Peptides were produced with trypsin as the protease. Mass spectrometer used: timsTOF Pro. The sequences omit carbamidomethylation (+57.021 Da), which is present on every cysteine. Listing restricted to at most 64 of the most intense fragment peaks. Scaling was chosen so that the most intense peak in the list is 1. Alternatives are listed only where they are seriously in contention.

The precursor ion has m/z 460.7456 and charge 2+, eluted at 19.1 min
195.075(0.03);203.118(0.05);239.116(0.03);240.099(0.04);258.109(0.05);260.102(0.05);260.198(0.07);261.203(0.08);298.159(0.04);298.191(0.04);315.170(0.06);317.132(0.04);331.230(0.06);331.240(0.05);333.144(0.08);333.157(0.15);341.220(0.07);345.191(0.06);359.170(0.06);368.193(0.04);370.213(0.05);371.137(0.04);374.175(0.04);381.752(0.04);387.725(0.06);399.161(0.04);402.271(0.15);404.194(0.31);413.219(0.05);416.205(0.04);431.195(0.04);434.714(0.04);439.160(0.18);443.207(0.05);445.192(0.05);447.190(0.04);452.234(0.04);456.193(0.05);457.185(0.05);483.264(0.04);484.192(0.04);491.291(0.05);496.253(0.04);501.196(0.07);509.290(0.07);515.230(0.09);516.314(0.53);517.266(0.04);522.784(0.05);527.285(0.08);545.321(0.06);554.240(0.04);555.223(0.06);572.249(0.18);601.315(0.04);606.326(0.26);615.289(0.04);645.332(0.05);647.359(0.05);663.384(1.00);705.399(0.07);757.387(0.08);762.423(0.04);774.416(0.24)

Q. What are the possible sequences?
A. EQFNAAIK - 0.99

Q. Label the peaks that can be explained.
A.
- b2-H2O, 240.10
- b2, 258.11
- y2, 260.20
- y3, 331.23
- int FNA, 333.16
- y4, 402.27
- int FNAA, 404.19
- precursor-NH3(2+), 452.23
- y5, 516.31
- b5-H2O, 572.25
- y6, 663.38
- y7-NH3, 774.42